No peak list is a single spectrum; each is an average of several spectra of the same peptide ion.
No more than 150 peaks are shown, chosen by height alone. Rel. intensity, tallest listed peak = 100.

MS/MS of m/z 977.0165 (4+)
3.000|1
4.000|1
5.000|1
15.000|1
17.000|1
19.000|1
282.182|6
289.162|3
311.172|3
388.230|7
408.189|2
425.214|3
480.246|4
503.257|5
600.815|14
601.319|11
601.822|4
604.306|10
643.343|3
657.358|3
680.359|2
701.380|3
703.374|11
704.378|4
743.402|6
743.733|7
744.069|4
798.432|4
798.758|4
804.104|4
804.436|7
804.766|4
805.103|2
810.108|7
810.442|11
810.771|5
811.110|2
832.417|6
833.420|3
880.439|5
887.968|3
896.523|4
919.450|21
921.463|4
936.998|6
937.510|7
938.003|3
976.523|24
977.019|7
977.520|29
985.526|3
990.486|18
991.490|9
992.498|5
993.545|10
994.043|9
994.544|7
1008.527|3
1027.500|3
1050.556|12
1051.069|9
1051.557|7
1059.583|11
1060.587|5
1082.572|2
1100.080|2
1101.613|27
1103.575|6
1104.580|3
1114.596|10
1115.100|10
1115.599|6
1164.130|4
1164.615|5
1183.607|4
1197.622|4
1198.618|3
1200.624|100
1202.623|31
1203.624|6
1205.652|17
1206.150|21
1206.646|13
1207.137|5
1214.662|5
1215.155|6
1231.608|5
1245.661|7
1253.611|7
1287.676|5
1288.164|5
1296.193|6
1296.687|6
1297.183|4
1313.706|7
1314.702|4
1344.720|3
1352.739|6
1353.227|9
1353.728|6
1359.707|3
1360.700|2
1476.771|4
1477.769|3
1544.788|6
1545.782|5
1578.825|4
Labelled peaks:
289.16: y2
388.23: y3
503.26: y4
604.31: y5
703.37: y6
832.42: y7
919.45: y8
990.49: y9
1103.58: y10
1200.62: y11
600.82: y11++
1313.71: y12
657.36: y12++
1476.77: y13
896.52: b8
1059.58: b9
1245.66: b10
1359.71: b11
680.36: b11++
1544.79: b13
937.00: b16++
993.55: b17++
1164.62: b20++
1183.61: y11-NH3
1008.53: y18-NH3++
1287.68: b22-H2O++
977.02: precursor++++
282.18: internal-PIA
601.32: y11++ iso1
601.82: y11++ iso2
704.38: y6 iso1
833.42: y7 iso1
937.51: b16++ iso1
938.00: b16++ iso2
991.49: y9 iso1
992.50: y9 iso2
994.04: b17++ iso1
994.54: b17++ iso2
1060.59: b9 iso1
1104.58: y10 iso1
1288.16: b22-H2O++ iso1
1314.70: y12 iso1
1360.70: b11 iso1
1477.77: y13 iso1
1545.78: b13 iso1
Candidate sequences: {"IVLERSPTYWNNAKTVIN(+0.98)QVTYLPIASEVTDVNR": 0.98}
Modifications: deamidation on N18
Molecular formula: C175H278N46O55
Share of listed intensity explained: 48%
Residues whose order the peaks leave open: I1-T8, N12-A13, K14-V16, N18-V20, N33-R34

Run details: Source species: Escherichia coli. Fragmentation method: HCD.